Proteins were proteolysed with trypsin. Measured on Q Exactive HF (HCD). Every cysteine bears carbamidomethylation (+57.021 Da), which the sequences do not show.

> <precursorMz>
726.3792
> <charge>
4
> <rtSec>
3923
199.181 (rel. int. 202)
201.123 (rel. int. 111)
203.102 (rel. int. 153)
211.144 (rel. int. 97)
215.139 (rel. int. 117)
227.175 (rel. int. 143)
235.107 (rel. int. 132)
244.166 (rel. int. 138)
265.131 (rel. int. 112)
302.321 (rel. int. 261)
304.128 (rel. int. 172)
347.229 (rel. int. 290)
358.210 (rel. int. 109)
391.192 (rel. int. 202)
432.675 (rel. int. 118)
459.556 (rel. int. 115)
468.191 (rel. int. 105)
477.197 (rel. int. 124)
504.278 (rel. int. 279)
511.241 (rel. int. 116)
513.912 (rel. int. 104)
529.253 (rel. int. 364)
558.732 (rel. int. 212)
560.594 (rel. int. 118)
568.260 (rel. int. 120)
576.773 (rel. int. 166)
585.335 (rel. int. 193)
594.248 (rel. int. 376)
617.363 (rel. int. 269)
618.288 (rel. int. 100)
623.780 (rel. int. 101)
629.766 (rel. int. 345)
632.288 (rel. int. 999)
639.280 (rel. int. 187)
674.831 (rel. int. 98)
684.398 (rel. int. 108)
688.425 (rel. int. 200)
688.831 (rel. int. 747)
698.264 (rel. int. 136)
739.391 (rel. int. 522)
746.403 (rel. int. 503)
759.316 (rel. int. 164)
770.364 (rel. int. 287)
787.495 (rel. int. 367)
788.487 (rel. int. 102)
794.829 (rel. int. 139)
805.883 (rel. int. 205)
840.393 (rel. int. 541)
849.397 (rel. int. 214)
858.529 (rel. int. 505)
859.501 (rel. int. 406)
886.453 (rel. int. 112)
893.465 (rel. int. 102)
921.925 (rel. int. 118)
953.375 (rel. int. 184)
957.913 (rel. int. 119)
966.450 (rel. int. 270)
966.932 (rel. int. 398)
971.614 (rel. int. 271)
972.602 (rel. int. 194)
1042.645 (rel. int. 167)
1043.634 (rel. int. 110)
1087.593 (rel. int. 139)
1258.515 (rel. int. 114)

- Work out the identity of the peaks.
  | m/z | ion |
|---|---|
| 201.123 | internal-LS |
| 235.107 | internal-YA |
| 347.229 | y3+ |
| 459.556 | b12+++ |
| 511.241 | b9++ |
| 513.912 | b13+++ |
| 568.260 | b10++ |
| 623.780 | b11-NH3++ |
| 632.288 | b11++ |
| 639.280 | b5+ |
| 688.425 | y6+ |
| 688.831 | b12++ |
| 770.364 | b13++ |
| 787.495 | y7+ |
| 805.883 | b14++ |
| 840.393 | b15-H2O++ |
| 849.397 | b15++ |
| 858.529 | y8+ |
| 921.925 | b16-H2O++ |
| 966.450 | b17++ |
| 971.614 | y9+ |
| 1042.645 | y10+ |

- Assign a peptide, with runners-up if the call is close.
  TREDHPDVANQLYASYAIAVEVLSLK (confidence 99%)
Another precursor seems to contribute: RHCDEPSAYAAMQATQDLIEIITDR (4+, m/z 726.85): y3+ 391.192, y4+ 504.278, y5+ 617.363, b5+ 698.264, y6+ 746.403, y9+ 1087.593